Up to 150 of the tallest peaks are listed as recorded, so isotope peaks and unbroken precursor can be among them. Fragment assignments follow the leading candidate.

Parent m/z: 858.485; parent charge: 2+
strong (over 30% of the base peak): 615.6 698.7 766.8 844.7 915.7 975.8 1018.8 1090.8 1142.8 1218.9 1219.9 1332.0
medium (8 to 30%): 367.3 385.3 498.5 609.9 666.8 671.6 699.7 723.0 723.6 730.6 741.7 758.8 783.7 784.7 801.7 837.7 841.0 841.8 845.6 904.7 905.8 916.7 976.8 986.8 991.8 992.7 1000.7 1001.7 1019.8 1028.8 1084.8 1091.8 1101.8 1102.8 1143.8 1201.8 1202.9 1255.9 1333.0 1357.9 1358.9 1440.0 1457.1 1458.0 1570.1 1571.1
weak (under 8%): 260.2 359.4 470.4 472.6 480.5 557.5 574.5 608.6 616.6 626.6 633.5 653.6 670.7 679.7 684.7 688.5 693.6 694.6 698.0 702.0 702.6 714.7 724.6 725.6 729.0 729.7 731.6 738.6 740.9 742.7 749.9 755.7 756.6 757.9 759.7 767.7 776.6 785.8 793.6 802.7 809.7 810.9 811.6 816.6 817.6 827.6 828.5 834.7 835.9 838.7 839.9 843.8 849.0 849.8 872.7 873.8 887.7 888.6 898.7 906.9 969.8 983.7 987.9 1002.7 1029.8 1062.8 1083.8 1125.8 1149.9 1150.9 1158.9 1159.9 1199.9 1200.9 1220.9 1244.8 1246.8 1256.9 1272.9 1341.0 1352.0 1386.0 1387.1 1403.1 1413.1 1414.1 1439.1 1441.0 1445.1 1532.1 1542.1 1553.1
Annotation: y4 at 472.6 | b5-H2O at 480.5 | b5 at 498.5 | b6-H2O at 608.6 | b6 at 626.6 | y11++ at 666.8 | y6 at 698.7 | y6 isotope at 699.7 | b7-H2O at 723.6 | b7 at 741.7 | b7 isotope at 742.7 | y13++ at 766.8 | b8-H2O at 837.7 | y7-H2O at 843.8 | y7-NH3 at 844.7 | y7-NH3 isotope at 845.6 | y8 at 975.8 | y8 isotope at 976.8 | b9-H2O at 1000.7 | b9-NH3 at 1001.7 | b9-NH3 isotope at 1002.7 | b9 at 1018.8 | b9 isotope at 1019.8 | y9 at 1090.8 | y9 isotope at 1091.8 | y10-H2O at 1200.9 | y10-NH3 at 1201.8 | y10-NH3 isotope at 1202.9 | y10 at 1218.9 | y10 isotope at 1219.9 | b11 at 1244.8 | y11 at 1332.0 | y11 isotope at 1333.0 | b12 at 1357.9 | b12 isotope at 1358.9 | b13-H2O at 1439.1 | b13-NH3 at 1440.0 | b13-NH3 isotope at 1441.0 | y12 at 1445.1 | b13 at 1457.1 | b13 isotope at 1458.0 | y13 at 1532.1 | a14 at 1542.1 | b14-NH3 at 1553.1 | b14 at 1570.1 | b14 isotope at 1571.1
Interpretation: AISLLQDNYPELVIK
Confidence: 0.99
Alternative assignments: n/a
Elemental formula: C79H130N18O24
Cleavages seen: 11 of 14
Measured neutral mass: 1714.955 Da
Residues whose order the peaks leave open: A1-I2, N8-Y9, P10-E11

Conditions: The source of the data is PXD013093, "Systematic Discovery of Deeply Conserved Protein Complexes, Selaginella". This one is from Selaginella moellendorffii. The sample: run type: fraction series; material: green tissue; extract: native protein extract, size exclusion chromatography; fraction: SEC fraction 05. Cleaved with trypsin. Measured on Orbitrap Fusion Lumos. Fragments were measured at unit resolution, so match them within 0.5 m/z.